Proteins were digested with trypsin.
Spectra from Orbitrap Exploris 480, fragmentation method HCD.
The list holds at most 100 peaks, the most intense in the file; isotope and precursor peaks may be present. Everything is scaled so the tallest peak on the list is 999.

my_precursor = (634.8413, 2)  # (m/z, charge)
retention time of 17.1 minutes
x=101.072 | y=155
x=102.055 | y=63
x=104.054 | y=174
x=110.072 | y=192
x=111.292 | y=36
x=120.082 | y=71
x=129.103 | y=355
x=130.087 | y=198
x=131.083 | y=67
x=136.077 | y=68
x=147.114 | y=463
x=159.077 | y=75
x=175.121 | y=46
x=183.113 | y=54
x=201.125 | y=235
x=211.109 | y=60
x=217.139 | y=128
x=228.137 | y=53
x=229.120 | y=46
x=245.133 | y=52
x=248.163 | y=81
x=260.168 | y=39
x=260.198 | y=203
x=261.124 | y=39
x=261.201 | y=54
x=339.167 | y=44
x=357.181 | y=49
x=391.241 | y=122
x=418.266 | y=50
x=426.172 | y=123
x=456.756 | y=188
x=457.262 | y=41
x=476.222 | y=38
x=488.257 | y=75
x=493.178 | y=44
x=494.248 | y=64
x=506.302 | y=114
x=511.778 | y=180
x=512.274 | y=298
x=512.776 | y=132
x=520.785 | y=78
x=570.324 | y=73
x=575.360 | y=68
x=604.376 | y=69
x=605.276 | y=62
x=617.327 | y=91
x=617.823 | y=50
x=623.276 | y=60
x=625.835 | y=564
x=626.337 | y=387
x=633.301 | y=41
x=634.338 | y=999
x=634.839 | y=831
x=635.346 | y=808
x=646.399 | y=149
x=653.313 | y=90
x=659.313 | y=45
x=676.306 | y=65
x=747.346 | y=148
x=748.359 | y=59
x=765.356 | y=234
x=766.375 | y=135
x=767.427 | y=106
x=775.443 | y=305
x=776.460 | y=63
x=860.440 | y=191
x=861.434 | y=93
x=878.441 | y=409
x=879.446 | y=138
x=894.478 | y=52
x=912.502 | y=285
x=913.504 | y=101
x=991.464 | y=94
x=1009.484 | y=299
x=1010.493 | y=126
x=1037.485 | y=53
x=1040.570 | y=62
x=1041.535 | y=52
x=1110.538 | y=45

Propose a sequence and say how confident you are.
EVQHEAALMIK [99%]

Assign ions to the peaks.
147.114 = y1 +K; 260.198 = y2 +I; 391.241 = y3 +M; 575.360 = y5 +AL; 646.399 = y6 +A; 775.443 = y7 +E; 912.502 = y8 +H; 456.756 = y8(2+); 1040.570 = y9 +Q; 520.785 = y9(2+); 570.324 = y10(2+) +V; 229.120 = b2 +EV; 357.181 = b3 +Q; 623.276 = b5 +HE; 765.356 = b7 +AA; 878.441 = b8 +L; 1009.484 = b9 +M; 129.103 = y1-H2O; 130.087 = y1-NH3; 511.778 = y9-H2O(2+); 512.274 = y9-NH3(2+); 211.109 = b2-H2O; 339.167 = b3-H2O; 476.222 = b4-H2O; 605.276 = b5-H2O; 676.306 = b6-H2O; 747.346 = b7-H2O; 860.440 = b8-H2O; 991.464 = b9-H2O; 102.055 = a1; 201.125 = a2; 625.835 = precursor-H2O(2+); 634.839 = precursor(2+); 217.139 = internal-LM-CO; 228.137 = internal-VQ; 245.133 = internal-LM; 101.072 = imm(Q); 104.054 = imm(M); 110.072 = imm(H); 261.201 = y2 13C; 512.776 = y9-NH3(2+) 13C; 626.337 = precursor-H2O(2+) 13C; 635.346 = precursor(2+) 13C; 879.446 = b8 13C; 913.504 = y8 13C; 1010.493 = b9 13C

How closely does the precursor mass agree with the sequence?
From the calculated m/z, 634.8370, an error of +6.8 ppm follows.

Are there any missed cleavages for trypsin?
No site was missed.